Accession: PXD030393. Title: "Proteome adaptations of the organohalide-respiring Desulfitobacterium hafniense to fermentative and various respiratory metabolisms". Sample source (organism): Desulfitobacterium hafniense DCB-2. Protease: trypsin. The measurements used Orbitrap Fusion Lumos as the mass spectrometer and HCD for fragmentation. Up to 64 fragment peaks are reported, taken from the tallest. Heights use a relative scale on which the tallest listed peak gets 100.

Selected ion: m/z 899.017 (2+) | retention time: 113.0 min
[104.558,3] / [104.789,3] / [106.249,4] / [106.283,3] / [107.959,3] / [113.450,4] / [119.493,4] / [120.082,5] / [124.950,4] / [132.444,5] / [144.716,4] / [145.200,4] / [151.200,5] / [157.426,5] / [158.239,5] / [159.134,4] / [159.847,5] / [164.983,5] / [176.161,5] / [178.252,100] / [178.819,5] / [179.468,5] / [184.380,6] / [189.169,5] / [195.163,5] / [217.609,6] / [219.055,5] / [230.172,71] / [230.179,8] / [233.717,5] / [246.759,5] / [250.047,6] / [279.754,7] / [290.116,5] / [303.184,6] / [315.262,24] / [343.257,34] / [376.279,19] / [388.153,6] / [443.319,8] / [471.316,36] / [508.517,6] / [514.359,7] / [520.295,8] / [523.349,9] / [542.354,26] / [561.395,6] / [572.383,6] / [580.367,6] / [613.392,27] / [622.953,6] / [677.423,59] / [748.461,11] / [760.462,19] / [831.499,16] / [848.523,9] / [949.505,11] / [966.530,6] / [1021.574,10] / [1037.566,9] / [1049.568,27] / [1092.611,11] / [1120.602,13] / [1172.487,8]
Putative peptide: [TMT6plex]-LQAAFAW[Dioxidation]APGFK[TMT6plex] (highly likely)
PTMs: a TMT 6/10/11-plex tag on the N-terminus, dioxidation on W7 and a TMT 6/10/11-plex tag on K12; Molecular formula: C81[13C]8H131N17[15N]2O20; Theoretical neutral mass: 1796.0027 Da; Intensity explained: 61%; Bonds covered: 11 of 11; Source protein: Diaminopimelate decarboxylase (lysA, B8G0D4); Species: Desulfitobacterium hafniense
Identified fragments:
[104.558,3] <unknown> / [104.789,3] <unknown> / [106.249,4] <unknown> / [106.283,3] <unknown> / [107.959,3] <unknown> / [113.450,4] <unknown> / [119.493,4] <unknown> / [120.082,5] <imm F> / [124.950,4] <unknown> / [132.444,5] <unknown> / [144.716,4] <unknown> / [145.200,4] <unknown> / [151.200,5] <unknown> / [157.426,5] <unknown> / [158.239,5] <unknown> / [159.134,4] <unknown> / [159.847,5] <unknown> / [164.983,5] <unknown> / [176.161,5] <unknown> / [178.252,100] <unknown> / [178.819,5] <unknown> / [179.468,5] <unknown> / [184.380,6] <unknown> / [189.169,5] <unknown> / [195.163,5] <unknown> / [217.609,6] <unknown> / [219.055,5] <unknown> / [230.172,71] <tag ion> / [230.179,8] <unknown> / [233.717,5] <unknown> / [246.759,5] <unknown> / [250.047,6] <unknown> / [279.754,7] <unknown> / [290.116,5] <int. AW[Dioxidation]> / [303.184,6] <unknown> / [315.262,24] <a1> / [343.257,34] <b1> / [376.279,19] <y1> / [388.153,6] <unknown> / [443.319,8] <a2> / [471.316,36] <b2> / [508.517,6] <unknown> / [514.359,7] <a3> / [520.295,8] <unknown> / [523.349,9] <y2> / [542.354,26] <b3> / [561.395,6] <unknown> / [572.383,6] <unknown> / [580.367,6] <y3> / [613.392,27] <b4> / [622.953,6] <unknown> / [677.423,59] <y4> / [748.461,11] <y5> / [760.462,19] <b5> / [831.499,16] <b6> / [848.523,9] <unknown> / [949.505,11] <y6-NH3> / [966.530,6] <y6> / [1021.574,10] <a7> / [1037.566,9] <y7> / [1049.568,27] <b7> / [1092.611,11] <a8> / [1120.602,13] <b8> / [1172.487,8] <unknown>